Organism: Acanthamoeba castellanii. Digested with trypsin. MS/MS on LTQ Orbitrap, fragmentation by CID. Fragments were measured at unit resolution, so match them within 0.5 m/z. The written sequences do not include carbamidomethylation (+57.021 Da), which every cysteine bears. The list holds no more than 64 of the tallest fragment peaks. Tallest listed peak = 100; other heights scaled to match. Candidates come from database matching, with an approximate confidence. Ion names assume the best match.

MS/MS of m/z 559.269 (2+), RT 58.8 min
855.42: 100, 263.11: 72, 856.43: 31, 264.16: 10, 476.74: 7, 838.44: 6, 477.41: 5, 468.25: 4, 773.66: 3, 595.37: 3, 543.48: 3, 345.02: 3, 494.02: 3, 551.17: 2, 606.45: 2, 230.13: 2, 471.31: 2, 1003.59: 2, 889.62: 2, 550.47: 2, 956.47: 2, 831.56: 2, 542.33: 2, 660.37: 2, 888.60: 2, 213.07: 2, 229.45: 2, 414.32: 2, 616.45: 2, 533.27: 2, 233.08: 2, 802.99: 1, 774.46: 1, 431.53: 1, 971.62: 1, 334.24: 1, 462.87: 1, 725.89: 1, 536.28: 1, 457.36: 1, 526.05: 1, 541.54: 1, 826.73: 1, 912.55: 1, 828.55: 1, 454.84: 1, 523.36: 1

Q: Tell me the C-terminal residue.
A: Phenylalanine, i.e. F.

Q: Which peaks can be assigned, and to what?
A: b2 = 230.13; y2 = 263.11; b3 = 345.02; b8^2 = 476.74; b5 = 595.37; y6 = 773.66; b7-NH3 = 838.44; b7 = 855.42; b7 isotope = 856.43; y8 = 1003.59

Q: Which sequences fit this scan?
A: NDDLHFLPF, probability 99%

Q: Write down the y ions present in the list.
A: y2, y6 and y8.

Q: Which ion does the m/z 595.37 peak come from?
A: That peak, m/z 595.37, is b5: the first 5 residues (NDDLH), charge 1+.

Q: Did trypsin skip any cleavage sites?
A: No missed cleavages.